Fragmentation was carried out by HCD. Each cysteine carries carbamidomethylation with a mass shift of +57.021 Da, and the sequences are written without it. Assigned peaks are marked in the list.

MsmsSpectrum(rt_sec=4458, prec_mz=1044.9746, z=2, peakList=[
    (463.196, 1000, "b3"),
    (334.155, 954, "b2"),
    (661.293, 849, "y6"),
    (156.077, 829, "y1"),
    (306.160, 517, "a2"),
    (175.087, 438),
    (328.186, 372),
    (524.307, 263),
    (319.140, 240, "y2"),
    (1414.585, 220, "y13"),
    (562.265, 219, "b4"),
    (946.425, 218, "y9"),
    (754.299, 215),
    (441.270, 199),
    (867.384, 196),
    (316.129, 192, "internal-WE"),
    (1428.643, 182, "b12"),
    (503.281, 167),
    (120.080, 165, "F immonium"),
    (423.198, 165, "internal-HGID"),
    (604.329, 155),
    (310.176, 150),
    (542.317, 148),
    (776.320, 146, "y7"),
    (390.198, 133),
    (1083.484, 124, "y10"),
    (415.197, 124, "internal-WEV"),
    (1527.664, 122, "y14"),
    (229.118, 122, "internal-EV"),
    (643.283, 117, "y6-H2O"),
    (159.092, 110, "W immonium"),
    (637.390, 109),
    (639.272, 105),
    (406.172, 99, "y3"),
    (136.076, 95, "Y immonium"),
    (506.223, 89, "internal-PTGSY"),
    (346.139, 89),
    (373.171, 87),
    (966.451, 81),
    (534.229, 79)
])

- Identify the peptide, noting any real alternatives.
  FWEVISDEHGIDPTGSYH
Assignment confidence: 98%

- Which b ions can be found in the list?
  b2, b3, b4 and b12.

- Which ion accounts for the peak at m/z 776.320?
  The annotation at m/z 776.320 is y7, which stands for the last 7 residues (DPTGSYH), charge 1+.

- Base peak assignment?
  That's b3 at m/z 463.196, in other words the first 3 residues (FWE), charge 1+.